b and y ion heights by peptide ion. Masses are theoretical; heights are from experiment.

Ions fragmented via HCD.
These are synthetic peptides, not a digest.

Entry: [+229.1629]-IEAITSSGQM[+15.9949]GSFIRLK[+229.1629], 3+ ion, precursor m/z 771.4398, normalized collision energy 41
MZ 323.234 INT 2 (y3²⁺); MZ 343.254 INT 62 (b1); MZ 376.276 INT 67 (y1); MZ 379.776 INT 2 (y4²⁺)
MZ 453.310 INT 14 (y5²⁺); MZ 472.297 INT 95 (b2); MZ 489.360 INT 43 (y2); MZ 496.826 INT 7 (y6²⁺)
MZ 525.337 INT 26 (y7²⁺); MZ 543.334 INT 100 (b3); MZ 645.461 INT 5 (y3); MZ 656.418 INT 62 (b4)
MZ 757.466 INT 29 (b5); MZ 844.498 INT 14 (b6); MZ 905.613 INT 5 (y5); MZ 931.530 INT 7 (b7)
MZ 988.551 INT 10 (b8); MZ 992.645 INT 2 (y6); MZ 1049.667 INT 10 (y7)

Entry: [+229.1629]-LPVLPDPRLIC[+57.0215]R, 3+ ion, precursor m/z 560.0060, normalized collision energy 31
MZ 343.254 INT 7 (b1); MZ 407.739 INT 100 (y6²⁺); MZ 539.375 INT 2 (b3); MZ 559.350 INT 2 (b8²⁺)
MZ 652.460 INT 4 (b4); MZ 668.382 INT 2 (y11²⁺); MZ 864.539 INT 28 (b6)

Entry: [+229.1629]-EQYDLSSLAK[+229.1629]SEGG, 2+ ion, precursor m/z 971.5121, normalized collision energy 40
MZ 359.213 INT 80 (b1); MZ 487.271 INT 54 (b2); MZ 650.335 INT 16 (b3); MZ 706.393 INT 22 (y5)
MZ 765.362 INT 100 (b4); MZ 777.430 INT 21 (y6); MZ 797.448 INT 5 (b10²⁺); MZ 840.964 INT 2 (b11²⁺)
MZ 878.446 INT 19 (b5); MZ 890.514 INT 7 (y7); MZ 905.485 INT 2 (b12²⁺); MZ 965.478 INT 16 (b6)
MZ 977.547 INT 9 (y8); MZ 1052.510 INT 15 (b7); MZ 1064.578 INT 9 (y9); MZ 1165.594 INT 9 (b8)
MZ 1177.663 INT 8 (y10); MZ 1236.631 INT 9 (b9); MZ 1292.690 INT 3 (y11); MZ 1455.753 INT 2 (y12)

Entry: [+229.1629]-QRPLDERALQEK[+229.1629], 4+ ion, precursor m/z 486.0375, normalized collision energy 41
MZ 257.669 INT 41 (b2²⁺); MZ 358.229 INT 39 (b1); MZ 362.737 INT 11 (b4²⁺); MZ 375.551 INT 23 (b7³⁺)
MZ 376.276 INT 100 (y1); MZ 420.250 INT 95 (b5²⁺); MZ 479.611 INT 8 (b10³⁺); MZ 484.772 INT 20 (b6²⁺)
MZ 487.303 INT 41 (y6²⁺); MZ 505.318 INT 62 (y2); MZ 551.825 INT 81 (y7²⁺); MZ 598.341 INT 12 (b8²⁺)
MZ 609.338 INT 38 (y8²⁺); MZ 633.377 INT 33 (y3); MZ 654.883 INT 9 (b9²⁺); MZ 665.880 INT 22 (y9²⁺)
MZ 714.406 INT 42 (y10²⁺); MZ 746.461 INT 9 (y4); MZ 817.498 INT 12 (y5); MZ 839.494 INT 12 (b5)

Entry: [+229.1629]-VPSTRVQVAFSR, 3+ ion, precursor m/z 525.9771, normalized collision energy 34
MZ 175.119 INT 23 (y1); MZ 262.151 INT 4 (y2); MZ 329.239 INT 45 (b1); MZ 385.740 INT 16 (b5²⁺)
MZ 409.219 INT 5 (y3); MZ 426.291 INT 1 (b2); MZ 435.274 INT 3 (b6²⁺); MZ 480.257 INT 18 (y4)
MZ 481.780 INT 2 (y8²⁺); MZ 499.303 INT 9 (b7²⁺); MZ 513.323 INT 6 (b3); MZ 532.304 INT 3 (y9²⁺)
MZ 548.837 INT 12 (b8²⁺); MZ 579.325 INT 16 (y5); MZ 584.356 INT 29 (b9²⁺); MZ 614.371 INT 3 (b4)
MZ 624.346 INT 100 (y11²⁺); MZ 657.890 INT 22 (b10²⁺); MZ 701.406 INT 23 (b11²⁺); MZ 707.383 INT 11 (y6)
MZ 806.452 INT 10 (y7)

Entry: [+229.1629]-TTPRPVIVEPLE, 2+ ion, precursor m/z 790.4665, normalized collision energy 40
MZ 148.060 INT 11 (y1); MZ 261.145 INT 49 (y2); MZ 331.218 INT 17 (b1); MZ 358.197 INT 46 (y3)
MZ 432.266 INT 28 (b2); MZ 441.274 INT 21 (b6²⁺); MZ 487.240 INT 2 (y4); MZ 497.816 INT 32 (b7²⁺)
MZ 547.350 INT 38 (b8²⁺); MZ 611.871 INT 100 (b9²⁺); MZ 660.398 INT 51 (b10²⁺); MZ 685.419 INT 8 (b4)
MZ 716.940 INT 10 (b11²⁺); MZ 881.541 INT 4 (b6); MZ 994.625 INT 11 (b7); MZ 1051.615 INT 1 (y9)
MZ 1093.693 INT 10 (b8); MZ 1148.667 INT 8 (y10); MZ 1222.736 INT 25 (b9); MZ 1249.715 INT 5 (y11)

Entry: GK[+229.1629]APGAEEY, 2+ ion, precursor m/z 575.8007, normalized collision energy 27
MZ 182.081 INT 22 (y1); MZ 292.192 INT 2 (b4²⁺); MZ 311.124 INT 8 (y2); MZ 320.703 INT 2 (b5²⁺)
MZ 356.221 INT 11 (b6²⁺); MZ 415.287 INT 27 (b2); MZ 420.742 INT 45 (b7²⁺); MZ 440.166 INT 4 (y3)
MZ 485.264 INT 100 (b8²⁺); MZ 486.324 INT 95 (b3); MZ 511.203 INT 2 (y4); MZ 640.398 INT 9 (b5)
MZ 665.278 INT 50 (y6); MZ 711.435 INT 36 (b6); MZ 736.315 INT 11 (y7); MZ 840.478 INT 60 (b7)
MZ 969.520 INT 9 (b8)

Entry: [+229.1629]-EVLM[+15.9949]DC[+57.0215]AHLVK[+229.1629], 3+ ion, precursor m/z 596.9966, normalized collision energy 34
MZ 359.213 INT 20 (b1); MZ 363.247 INT 18 (y4²⁺); MZ 376.276 INT 57 (y1); MZ 398.766 INT 2 (y5²⁺)
MZ 458.281 INT 31 (b2); MZ 475.344 INT 100 (y2); MZ 478.781 INT 4 (y6²⁺); MZ 536.295 INT 2 (y7²⁺)
MZ 571.365 INT 43 (b3); MZ 588.428 INT 73 (y3); MZ 601.281 INT 6 (b8²⁺); MZ 718.401 INT 5 (b4)
MZ 725.487 INT 18 (y4); MZ 796.524 INT 4 (y5); MZ 833.428 INT 11 (b5); MZ 956.555 INT 2 (y6)
MZ 993.458 INT 7 (b6); MZ 1064.495 INT 10 (b7); MZ 1071.582 INT 2 (y7)

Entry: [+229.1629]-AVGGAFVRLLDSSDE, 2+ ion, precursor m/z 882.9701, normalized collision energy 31
MZ 263.087 INT 2 (y2); MZ 301.207 INT 22 (b1); MZ 350.119 INT 1 (y3); MZ 400.276 INT 16 (b2)
MZ 437.151 INT 1 (y4); MZ 457.297 INT 4 (b3); MZ 494.301 INT 7 (b8²⁺); MZ 514.319 INT 2 (b4)
MZ 550.843 INT 2 (b9²⁺); MZ 585.356 INT 4 (b5); MZ 607.385 INT 7 (b10²⁺); MZ 664.898 INT 100 (b11²⁺)
MZ 708.414 INT 4 (b12²⁺); MZ 732.424 INT 5 (b6); MZ 751.930 INT 4 (b13²⁺); MZ 809.444 INT 51 (b14²⁺)
MZ 831.493 INT 3 (b7); MZ 934.448 INT 1 (y8); MZ 1365.664 INT 2 (y13); MZ 1464.733 INT 1 (y14)

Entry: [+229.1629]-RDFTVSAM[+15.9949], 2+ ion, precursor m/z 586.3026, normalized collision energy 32
MZ 166.053 INT 100 (y1); MZ 237.090 INT 35 (y2); MZ 324.122 INT 14 (y3); MZ 375.211 INT 23 (b4²⁺)
MZ 386.271 INT 8 (b1); MZ 423.191 INT 3 (y4); MZ 424.745 INT 35 (b5²⁺); MZ 468.261 INT 94 (b6²⁺)
MZ 501.298 INT 31 (b2); MZ 503.780 INT 77 (b7²⁺); MZ 648.367 INT 5 (b3); MZ 671.307 INT 2 (y6)
MZ 749.414 INT 19 (b4); MZ 848.483 INT 35 (b5); MZ 935.515 INT 35 (b6); MZ 1006.552 INT 26 (b7)